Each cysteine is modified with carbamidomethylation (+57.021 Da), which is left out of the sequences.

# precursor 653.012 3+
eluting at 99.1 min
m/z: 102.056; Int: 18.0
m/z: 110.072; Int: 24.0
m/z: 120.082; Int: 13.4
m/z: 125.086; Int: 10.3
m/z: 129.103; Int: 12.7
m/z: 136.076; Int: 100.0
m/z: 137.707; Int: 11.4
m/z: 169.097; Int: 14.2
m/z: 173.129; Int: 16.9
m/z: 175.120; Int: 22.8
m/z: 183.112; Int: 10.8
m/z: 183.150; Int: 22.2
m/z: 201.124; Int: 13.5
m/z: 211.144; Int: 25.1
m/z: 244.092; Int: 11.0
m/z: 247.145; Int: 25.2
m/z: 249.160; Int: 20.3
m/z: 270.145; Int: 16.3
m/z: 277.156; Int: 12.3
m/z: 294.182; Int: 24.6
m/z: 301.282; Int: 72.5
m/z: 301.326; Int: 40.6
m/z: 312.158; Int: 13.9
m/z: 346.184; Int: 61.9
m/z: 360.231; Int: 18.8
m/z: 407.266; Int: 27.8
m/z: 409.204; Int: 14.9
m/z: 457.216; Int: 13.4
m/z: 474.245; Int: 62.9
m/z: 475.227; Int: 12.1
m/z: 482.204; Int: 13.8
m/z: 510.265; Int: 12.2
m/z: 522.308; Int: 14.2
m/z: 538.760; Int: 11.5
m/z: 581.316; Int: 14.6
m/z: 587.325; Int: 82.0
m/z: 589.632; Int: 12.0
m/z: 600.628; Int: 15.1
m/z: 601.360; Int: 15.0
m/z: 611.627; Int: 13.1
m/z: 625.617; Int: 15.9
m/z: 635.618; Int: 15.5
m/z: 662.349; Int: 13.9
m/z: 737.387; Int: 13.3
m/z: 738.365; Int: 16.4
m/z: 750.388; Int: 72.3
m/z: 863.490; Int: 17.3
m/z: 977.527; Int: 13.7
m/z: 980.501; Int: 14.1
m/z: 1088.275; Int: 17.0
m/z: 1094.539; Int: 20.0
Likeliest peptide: IPPVN[+0.9840]TN[+0.9840]LENLYLQGNR - weak, 60% or IPPVNTN[+0.9840]LENLYLQGNR via the M+1 peak - very weak, 20% or IPPVN[+0.9840]TNLENLYLQGNR via the M+1 peak - very weak, 10%
From protein: Fibromodulin (FMOD, Q06828) | Position in protein: 308-324
Fragment ions (best match): 102.056 E immonium, 136.076 Y immonium, 175.120 y1, 183.150 a2, 211.144 b2, 244.092 int(EN), 249.160 int(LY-CO), 277.156 int(LY), 294.182 int(PPV), 312.158 int(PVN[+0.9840]), 346.184 y3, 407.266 b4, 457.216 y4-NH3, 474.245 y4, 587.325 y5, 738.365 b7, 750.388 y6, 863.490 y7, 977.527 y8, 980.501 b9, 1094.539 b10

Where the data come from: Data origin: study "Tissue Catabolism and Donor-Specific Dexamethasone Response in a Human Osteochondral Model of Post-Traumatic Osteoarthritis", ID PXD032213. Source species: Homo sapiens. Sample details: material: articular cartilage; clinical group: normal (Collins grade 0-1); treatment: no treatment; time: 21 days culture; medium: low-glucose phenol red-free DMEM. Digestion enzyme: trypsin. MS2 spectra: HCD, acquired on Q Exactive HF-X.